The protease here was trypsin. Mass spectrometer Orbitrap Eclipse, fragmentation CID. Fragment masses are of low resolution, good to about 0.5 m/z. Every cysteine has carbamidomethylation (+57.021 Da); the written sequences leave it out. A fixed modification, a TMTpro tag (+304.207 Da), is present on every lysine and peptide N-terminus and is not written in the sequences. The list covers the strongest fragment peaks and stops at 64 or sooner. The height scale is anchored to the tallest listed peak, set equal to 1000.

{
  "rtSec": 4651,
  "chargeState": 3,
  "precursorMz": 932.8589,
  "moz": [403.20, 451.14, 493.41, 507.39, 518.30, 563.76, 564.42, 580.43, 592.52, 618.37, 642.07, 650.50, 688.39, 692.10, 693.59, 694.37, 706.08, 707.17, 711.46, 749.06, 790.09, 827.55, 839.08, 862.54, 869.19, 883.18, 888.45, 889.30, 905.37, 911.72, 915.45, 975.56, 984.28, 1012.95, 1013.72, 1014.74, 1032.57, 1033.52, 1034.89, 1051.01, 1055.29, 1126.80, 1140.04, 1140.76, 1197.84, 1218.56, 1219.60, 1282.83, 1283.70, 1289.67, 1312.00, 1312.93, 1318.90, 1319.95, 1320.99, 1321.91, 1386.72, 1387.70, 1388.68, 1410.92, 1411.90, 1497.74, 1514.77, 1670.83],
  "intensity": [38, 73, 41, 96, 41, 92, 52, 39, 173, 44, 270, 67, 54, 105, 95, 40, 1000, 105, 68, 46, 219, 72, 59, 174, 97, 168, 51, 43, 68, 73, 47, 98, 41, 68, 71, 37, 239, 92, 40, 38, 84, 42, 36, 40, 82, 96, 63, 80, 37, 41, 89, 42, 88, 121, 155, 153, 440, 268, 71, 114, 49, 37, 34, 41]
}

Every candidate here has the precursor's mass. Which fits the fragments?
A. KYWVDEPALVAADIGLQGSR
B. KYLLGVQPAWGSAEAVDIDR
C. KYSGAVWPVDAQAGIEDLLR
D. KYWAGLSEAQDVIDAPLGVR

Option B. Match counts for b and y ions: 5 for A, 29 for B, 9 for C and 3 for D.

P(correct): 0.99
Fragment matches:
- y3, 403.20
- y4, 518.30
- y6, 688.39
- y8, 888.45
- y9, 975.56
- y10, 1032.57
- y11, 1218.56
- y12, 1289.67
- y13, 1386.72
- y14, 1514.77
- y16, 1670.83
- b3, 1013.72
- b3++, 507.39
- b4, 1126.80
- b4++, 563.76
- b5++, 592.52
- b6, 1282.83
- b6++, 642.07
- b7, 1410.92
- b7++, 706.08
- b9++, 790.09
- b10++, 883.18
- b11++, 911.72
- b14++, 1055.29
- b17++, 1197.84
- b19++, 1312.00
- y14-NH3, 1497.74
- y14-H2O++, 749.06
- b3 isotope, 1014.74
- y10 isotope, 1033.52
- y11 isotope, 1219.60
- b6 isotope, 1283.70
- y13 isotope, 1387.70
- b7 isotope, 1411.90